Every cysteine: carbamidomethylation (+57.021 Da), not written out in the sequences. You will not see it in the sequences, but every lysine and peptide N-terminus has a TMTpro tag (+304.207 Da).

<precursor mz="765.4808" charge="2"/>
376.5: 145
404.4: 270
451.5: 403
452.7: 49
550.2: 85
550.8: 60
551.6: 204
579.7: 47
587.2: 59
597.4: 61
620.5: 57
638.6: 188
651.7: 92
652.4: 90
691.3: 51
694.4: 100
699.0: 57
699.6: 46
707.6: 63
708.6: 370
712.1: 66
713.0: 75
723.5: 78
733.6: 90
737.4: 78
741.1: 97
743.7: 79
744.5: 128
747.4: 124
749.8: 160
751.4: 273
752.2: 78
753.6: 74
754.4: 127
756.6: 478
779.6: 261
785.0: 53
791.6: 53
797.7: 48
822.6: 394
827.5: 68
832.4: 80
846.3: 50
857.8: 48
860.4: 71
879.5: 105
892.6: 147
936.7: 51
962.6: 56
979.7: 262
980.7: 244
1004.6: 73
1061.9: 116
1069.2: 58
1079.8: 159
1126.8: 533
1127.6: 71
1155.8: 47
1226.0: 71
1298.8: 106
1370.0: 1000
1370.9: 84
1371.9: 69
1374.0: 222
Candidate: VFSIAGTVK
How sure: 99%
Calculated monoisotopic mass: 1528.9474 Da; Matched intensity: 50%; Bond coverage: 7 of 8; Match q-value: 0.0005; Observed mass: 1528.947 Da
Ion assignments: 1126.8 -> y8, 756.6 -> prec-H2O++, 451.5 -> y1, 822.6 -> b5, 708.6 -> y4, 751.4 -> b4, 404.4 -> b1, 979.7 -> y7, 779.6 -> y5, 551.6 -> b2, 638.6 -> b3, 1079.8 -> b8, 892.6 -> y6, 376.5 -> a1, 651.7 -> y3, 733.6 -> b4-H2O, 752.2 -> b4 isotope, 1127.6 -> y8 isotope, 620.5 -> b3-H2O, 452.7 -> y1 isotope

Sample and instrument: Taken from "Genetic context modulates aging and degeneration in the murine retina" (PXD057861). The sample originates from Mus musculus. Digestion enzyme: trypsin. Instrument used: Orbitrap Eclipse. Fragmentation used: CID. Fragment masses are of low resolution, good to about 0.5 m/z.